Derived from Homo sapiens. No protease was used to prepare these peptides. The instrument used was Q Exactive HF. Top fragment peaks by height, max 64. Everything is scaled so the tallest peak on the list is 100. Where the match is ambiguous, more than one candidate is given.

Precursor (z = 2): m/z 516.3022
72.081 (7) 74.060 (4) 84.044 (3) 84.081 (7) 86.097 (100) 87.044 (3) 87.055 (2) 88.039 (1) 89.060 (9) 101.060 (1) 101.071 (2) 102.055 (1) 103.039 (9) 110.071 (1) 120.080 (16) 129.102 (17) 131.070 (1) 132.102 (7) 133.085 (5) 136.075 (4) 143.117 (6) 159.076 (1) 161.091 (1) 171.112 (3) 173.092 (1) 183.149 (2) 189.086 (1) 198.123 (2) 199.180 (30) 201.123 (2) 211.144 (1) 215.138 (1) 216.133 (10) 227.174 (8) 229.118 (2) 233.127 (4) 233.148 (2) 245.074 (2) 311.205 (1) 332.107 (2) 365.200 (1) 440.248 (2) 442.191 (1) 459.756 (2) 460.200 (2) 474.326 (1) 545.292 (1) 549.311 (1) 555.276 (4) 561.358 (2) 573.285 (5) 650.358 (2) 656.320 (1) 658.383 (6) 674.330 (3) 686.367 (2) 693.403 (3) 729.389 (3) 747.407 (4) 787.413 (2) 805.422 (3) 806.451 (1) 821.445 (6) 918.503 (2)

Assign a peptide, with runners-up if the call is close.
LLDESKLTL
Confidence: 90%
Close rivals: ILSEDKLTI (confidence 5%)
Another sequence also explains some of the peaks.

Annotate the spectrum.
132.102 (y1), 233.148 (y2), 474.326 (y4), 561.358 (y5), 805.422 (y7), 918.503 (y8), 459.756 (y8++), 227.174 (b2), 686.367 (b6), 215.138 (y2-H2O), 787.413 (y7-H2O), 199.180 (a2), 198.123 (int. SK-H2O), 201.123 (int. LD-CO), 216.133 (int. SK), 229.118 (int. LD), 245.074 (int. DE), 332.107 (int. DES), 460.200 (int. DESK), 74.060 (Imm-T), 84.044 (Imm-E-H2O), 84.081 (Imm-K-NH3), 86.097 (Imm-L/I), 88.039 (Imm-D), 102.055 (Imm-E)

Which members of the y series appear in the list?
y1, y2, y4, y5, y7 and y8.

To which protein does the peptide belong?
Band 4.1-like protein 4A (EPB41L4A, Q9HCS5), residues 17 to 25.

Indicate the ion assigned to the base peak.
The signal at m/z 86.097 is annotated Imm-L/I: the immonium ion of leucine or isoleucine.

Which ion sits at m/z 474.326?
The annotation at m/z 474.326 is y4, which stands for the last 4 residues (KLTL), charge 1+.